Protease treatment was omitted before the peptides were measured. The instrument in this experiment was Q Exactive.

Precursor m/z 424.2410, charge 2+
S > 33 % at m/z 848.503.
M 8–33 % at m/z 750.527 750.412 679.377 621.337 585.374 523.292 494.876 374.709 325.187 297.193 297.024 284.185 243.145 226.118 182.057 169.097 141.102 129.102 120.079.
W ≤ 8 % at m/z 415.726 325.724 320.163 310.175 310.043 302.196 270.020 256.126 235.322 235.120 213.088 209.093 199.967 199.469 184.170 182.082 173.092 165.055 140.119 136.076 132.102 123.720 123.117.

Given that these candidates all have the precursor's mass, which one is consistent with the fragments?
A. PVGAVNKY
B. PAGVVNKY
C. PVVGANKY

Answer: B, PAGVVNKY.

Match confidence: 99%
Fragment annotation: 136.08 = imm(Y), 141.10 = a(2), 169.10 = b(2), 182.08 = y(1), 226.12 = b(3), 297.19 = a(4), 310.18 = y(2), 325.19 = b(4), 415.73 = p-NH3(2+), 523.29 = y(4), 679.38 = y(6), 750.41 = y(7)